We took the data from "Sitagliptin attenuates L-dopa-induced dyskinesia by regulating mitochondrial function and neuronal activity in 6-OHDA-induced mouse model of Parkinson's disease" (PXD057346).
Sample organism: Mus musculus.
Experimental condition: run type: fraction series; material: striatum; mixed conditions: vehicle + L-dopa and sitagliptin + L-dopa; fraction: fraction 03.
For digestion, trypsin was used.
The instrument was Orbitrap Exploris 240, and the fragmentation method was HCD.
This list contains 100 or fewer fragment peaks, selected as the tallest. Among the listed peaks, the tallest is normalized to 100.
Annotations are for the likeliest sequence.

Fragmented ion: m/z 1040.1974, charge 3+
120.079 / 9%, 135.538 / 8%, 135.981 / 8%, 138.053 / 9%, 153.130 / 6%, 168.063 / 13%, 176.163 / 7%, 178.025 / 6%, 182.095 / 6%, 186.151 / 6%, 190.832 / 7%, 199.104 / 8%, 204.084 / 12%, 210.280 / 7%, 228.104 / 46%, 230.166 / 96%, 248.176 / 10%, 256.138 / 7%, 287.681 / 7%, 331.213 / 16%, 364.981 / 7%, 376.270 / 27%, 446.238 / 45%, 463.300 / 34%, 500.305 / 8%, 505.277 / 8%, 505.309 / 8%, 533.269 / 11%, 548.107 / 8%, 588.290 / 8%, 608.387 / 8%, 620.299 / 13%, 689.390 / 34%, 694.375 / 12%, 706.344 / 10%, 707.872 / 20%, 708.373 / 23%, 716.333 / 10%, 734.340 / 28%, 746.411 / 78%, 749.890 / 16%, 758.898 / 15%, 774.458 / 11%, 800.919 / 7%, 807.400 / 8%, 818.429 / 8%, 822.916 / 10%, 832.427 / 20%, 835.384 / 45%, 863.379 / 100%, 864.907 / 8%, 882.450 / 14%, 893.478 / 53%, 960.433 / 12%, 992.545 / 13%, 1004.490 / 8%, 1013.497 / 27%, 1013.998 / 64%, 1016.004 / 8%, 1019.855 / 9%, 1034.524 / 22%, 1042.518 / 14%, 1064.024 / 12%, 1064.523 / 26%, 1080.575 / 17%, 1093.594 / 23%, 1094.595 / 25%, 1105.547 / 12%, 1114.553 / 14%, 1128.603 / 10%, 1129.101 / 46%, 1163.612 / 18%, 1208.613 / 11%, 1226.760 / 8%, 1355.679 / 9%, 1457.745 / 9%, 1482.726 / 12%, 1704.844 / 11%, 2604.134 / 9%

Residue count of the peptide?
It contains 22 residues.

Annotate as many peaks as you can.
120.079  immonium F
230.166  whole tag
331.213  b1
376.270  y1
446.238  b2
463.300  y2
505.277  a3
533.269  b3
620.299  b4
689.390  y4
706.344  a5
707.872  b9++
708.373  b9++ isotope
716.333  b5-H2O
734.340  b5
746.411  y5
822.916  b11-H2O++
835.384  a6
863.379  b6
882.450  b12++
893.478  y6
960.433  b7
992.545  y7
1004.490  b14-H2O++
1013.497  b14++
1013.998  b14++ isotope
1034.524  p-NH3+++
1064.024  b15++
1064.523  b15++ isotope
1093.594  y8
1094.595  y8 isotope
1128.603  y16++
1208.613  y9
1355.679  y10
1704.844  y13

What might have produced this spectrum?
(+229.16)-TDSSNEPPK(+229.16)TFTFDTVFGPESK(+229.16)
Chance of being right: 0.99
Other contenders: nothing close

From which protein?
Kinesin-like protein KIF3A (Kif3a, P28741), residues 51 to 72.

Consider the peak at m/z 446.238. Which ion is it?
At m/z 446.238: b2, corresponding to the first 2 residues (TD), charge 1+.